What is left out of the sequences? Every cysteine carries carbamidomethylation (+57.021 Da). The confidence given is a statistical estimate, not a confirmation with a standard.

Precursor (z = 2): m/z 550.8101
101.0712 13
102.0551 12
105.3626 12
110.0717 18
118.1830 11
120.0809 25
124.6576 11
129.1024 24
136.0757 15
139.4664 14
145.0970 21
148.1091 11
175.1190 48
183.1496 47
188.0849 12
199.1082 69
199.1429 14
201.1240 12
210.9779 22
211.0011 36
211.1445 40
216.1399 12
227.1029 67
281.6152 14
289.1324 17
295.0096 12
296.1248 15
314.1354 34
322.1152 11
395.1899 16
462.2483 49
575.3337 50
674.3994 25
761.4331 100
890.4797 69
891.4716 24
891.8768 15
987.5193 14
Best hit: LPESVLGVMR, high
Elemental formula: C48H85N13O14S; Error: -0.3 ppm; Matched intensity: 64%; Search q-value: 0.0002; Protein match: Chromosome partitioning protein ParB (parB3, Q0K5B4); Residues: 212-221; Species: Cupriavidus necator
What each peak is: 102.0551 is imm. E, 175.1190 is y(1), 183.1496 is a(2), 199.1082 is internal PE-CO, 211.1445 is b(2), 227.1029 is internal PE, 289.1324 is y(2)-NH3, 296.1248 is internal PES-H2O, 314.1354 is internal PES, 462.2483 is y(4), 575.3337 is y(5), 674.3994 is y(6), 761.4331 is y(7), 890.4797 is y(8), 987.5193 is y(9)

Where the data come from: Sample from Cupriavidus necator H16. Conditions of this sample: strain: Re2058/pCB113 (derived from H16); material: promoter pull-down eluate from crude protein extract; medium: mineral salts medium with canola oil and urea; treatment: promoter DNA pull-down. The sample was digested using trypsin. Acquisition instrument: Q Exactive HF. Fragment peaks have been charge-reduced to 1+ wherever their charge could be determined.